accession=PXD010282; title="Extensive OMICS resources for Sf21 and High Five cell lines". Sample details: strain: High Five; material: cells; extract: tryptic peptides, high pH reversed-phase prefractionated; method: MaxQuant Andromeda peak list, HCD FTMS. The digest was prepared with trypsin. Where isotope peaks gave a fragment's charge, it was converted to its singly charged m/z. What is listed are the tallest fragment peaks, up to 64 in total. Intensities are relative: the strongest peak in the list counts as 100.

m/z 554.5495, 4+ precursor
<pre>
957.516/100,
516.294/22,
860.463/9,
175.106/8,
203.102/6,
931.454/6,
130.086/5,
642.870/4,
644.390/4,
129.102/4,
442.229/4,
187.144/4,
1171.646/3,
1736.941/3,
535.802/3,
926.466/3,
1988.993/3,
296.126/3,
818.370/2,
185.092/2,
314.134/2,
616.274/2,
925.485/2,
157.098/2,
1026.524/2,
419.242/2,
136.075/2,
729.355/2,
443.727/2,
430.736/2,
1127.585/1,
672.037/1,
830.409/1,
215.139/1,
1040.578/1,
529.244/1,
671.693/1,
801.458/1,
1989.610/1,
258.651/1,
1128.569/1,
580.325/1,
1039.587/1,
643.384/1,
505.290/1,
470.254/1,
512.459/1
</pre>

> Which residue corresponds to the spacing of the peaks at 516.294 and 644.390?
The step is 128.096; lysine (K) has residue mass 128.095 and matches it.

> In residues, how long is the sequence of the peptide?
It contains 19 residues.

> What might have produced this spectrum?
  TTLYHDSLLTIPSEKPPFR: very strong, 99%

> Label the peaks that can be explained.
{"y8": 957.516, "y4": 516.294, "y7": 860.463, "a2": 175.106, "b2": 203.102, "b8": 931.454, "y11²⁺": 642.870, "y5": 644.390, "int PSEK": 442.229, "int TL-CO": 187.144, "y10": 1171.646, "y15": 1736.941, "y9²⁺": 535.802, "int PSE-H2O": 296.126, "b7": 818.370, "b2-H2O": 185.092, "int PSE": 314.134, "b9-H2O": 1026.524, "y3": 419.242, "immonium Y": 136.075, "y7²⁺": 430.736, "b10-H2O": 1127.585, "int TL": 215.139, "int LYHD": 529.244, "y17³⁺": 671.693, "y4²⁺": 258.651, "y8-H2O²⁺": 470.254}

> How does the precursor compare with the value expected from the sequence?
Computed m/z 554.5494, giving +0.2 ppm error.

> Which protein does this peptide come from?
Autophagy-related protein 2 (LOC113504933, A0A7E5WSH0, Trichoplusia ni), residues 1100 to 1118; it is shared, with other genes numbering 1.